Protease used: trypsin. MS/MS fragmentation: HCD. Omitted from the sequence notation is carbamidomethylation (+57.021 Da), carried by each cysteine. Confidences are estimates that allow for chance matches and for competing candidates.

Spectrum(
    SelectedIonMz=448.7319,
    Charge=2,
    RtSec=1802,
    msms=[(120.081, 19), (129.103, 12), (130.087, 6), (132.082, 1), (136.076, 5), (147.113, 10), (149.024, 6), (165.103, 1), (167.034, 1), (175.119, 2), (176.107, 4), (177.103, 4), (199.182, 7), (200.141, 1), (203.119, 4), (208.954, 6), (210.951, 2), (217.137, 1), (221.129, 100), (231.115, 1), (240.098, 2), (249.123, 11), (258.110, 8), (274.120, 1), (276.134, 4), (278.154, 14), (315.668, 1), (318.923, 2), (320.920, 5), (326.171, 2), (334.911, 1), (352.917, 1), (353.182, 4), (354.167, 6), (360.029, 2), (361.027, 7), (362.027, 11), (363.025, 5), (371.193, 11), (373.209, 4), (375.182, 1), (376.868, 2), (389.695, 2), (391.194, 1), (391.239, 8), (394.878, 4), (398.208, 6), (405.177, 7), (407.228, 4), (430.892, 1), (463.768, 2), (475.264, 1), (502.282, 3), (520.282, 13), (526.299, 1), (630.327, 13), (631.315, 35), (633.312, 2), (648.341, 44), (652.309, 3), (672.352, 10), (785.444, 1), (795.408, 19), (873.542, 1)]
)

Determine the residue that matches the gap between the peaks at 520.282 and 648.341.
The observed gap, 128.059, agrees with the residue mass of glutamine (Q), 128.059.

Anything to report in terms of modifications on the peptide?
Negative.

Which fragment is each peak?
imm(F) = 120.081, y1-H2O = 129.103, y1-NH3 = 130.087, y1 = 147.113, a2 = 221.129, b2-H2O = 231.115, internal QE-H2O = 240.098, b2 = 249.123, internal QE = 258.110, internal FQ = 276.134, y2 = 278.154, y5-H2O^2+ = 315.668, internal QEI-H2O = 353.182, internal QEI = 371.193, y6-NH3^2+ = 389.695, y3 = 391.239, y6^2+ = 398.208, internal FQE = 405.177, y4 = 520.282, y5-H2O = 630.327, y5-NH3 = 631.315, y5 = 648.341, y6 = 795.408

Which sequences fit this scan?
TFQEIMK, 99%